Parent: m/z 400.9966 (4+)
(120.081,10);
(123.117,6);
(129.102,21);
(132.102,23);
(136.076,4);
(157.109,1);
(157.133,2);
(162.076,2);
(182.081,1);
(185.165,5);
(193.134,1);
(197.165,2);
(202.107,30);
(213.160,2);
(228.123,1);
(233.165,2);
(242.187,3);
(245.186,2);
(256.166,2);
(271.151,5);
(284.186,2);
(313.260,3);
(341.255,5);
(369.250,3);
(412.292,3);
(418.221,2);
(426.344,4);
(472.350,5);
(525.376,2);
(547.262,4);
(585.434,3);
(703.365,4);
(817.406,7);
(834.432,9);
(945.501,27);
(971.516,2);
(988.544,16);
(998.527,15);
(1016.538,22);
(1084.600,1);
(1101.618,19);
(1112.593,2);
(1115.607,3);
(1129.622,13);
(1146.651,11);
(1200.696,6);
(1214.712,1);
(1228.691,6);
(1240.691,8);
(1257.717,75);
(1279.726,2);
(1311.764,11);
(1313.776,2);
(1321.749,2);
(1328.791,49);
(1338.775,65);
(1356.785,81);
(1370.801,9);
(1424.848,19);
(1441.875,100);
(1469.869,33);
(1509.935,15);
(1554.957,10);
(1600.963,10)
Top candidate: RNFERNKAIKVII
Confidence: firm
Modified residues: none
Formula: C72H125N23O18
Monoisotopic mass: 1599.9573 Da
Intensity explained: 73%
Bond coverage: 11 of 12
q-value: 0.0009
Observed mass: 1599.957 Da
Interpreted peaks: a12 (1441.875); b11 (1356.785); b10 (1257.717); b11-H2O (1338.775); a11 (1328.791); b12 (1469.869); b7 (945.501); y1 (132.102); b8 (1016.538); a8 (988.544); b8-H2O (998.527); b9 (1129.622); prec (1600.963); imm. F (120.081); b10-NH3 (1240.691); b6 (817.406); b2 (271.151); y4 (472.350); VI-CO internal (185.165); IKV internal (341.255); b5 (703.365); b4 (547.262); IK internal (242.187); y5 (585.434); AIKV internal (412.292); y2 (245.186); b3 (418.221); b9-NH3 (1112.593); VI internal (213.160)

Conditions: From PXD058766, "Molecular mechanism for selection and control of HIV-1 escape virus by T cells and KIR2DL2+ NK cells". The study covers Homo sapiens and Human immunodeficiency virus 1. These are peptides measured without any protease digest. Acquired on Q Exactive HF.